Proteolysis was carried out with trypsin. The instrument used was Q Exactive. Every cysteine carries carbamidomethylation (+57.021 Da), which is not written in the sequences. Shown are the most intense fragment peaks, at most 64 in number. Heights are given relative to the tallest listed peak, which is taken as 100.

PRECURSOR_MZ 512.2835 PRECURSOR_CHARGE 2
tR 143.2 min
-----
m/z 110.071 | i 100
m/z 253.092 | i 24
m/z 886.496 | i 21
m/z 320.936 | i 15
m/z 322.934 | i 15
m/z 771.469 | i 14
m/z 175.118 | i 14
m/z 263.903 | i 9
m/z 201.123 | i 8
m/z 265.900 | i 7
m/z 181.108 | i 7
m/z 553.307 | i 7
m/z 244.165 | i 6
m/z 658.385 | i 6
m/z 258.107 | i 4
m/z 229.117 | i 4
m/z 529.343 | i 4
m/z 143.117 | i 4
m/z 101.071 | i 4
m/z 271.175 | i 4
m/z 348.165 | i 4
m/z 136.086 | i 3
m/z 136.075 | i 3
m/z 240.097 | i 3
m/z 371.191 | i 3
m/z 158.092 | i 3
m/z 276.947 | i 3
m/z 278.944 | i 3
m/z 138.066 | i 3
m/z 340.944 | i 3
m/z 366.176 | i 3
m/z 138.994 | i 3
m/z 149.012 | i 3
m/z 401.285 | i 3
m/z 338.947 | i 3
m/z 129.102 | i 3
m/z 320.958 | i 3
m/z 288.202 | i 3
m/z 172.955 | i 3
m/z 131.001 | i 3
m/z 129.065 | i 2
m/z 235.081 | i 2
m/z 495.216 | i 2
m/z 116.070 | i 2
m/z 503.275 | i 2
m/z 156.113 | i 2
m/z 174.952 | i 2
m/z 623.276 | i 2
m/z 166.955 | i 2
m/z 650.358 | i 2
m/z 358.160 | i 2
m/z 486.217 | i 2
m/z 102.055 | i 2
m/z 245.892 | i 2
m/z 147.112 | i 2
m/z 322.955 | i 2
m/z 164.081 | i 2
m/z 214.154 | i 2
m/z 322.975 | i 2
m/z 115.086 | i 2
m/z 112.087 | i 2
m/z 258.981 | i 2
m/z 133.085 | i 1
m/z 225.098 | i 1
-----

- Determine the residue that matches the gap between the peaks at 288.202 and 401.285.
  The spacing comes out at 113.083. That corresponds to leucine or isoleucine (L/I), residue mass 113.084.

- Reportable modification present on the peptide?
  No.

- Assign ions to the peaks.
  110.07 = immonium H, 253.09 = b2+, 886.50 = y7+, 771.47 = y6+, 175.12 = y1+, 201.12 = internal DI-CO, 658.39 = y5+, 258.11 = internal EQ, 229.12 = internal DI, 529.34 = y4+, 101.07 = immonium Q, 271.18 = y2-NH3+, 348.17 = b3-H2O+, 240.10 = internal EQ-H2O, 371.19 = internal IEQ, 158.09 = y1-NH3+, 366.18 = b3+, 401.29 = y3+, 288.20 = y2+, 235.08 = b2-H2O+, 495.22 = b4+, 503.28 = prec-H2O++, 623.28 = b5+, 358.16 = internal DIE, 486.22 = internal DIEQ, 102.06 = immonium E, 112.09 = immonium R-NH3, 225.10 = a2+

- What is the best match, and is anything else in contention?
  HDIEQILR
Probability: 99%

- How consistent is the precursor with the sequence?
  Taking 512.2827 as the calculated m/z, the error equals +1.5 ppm.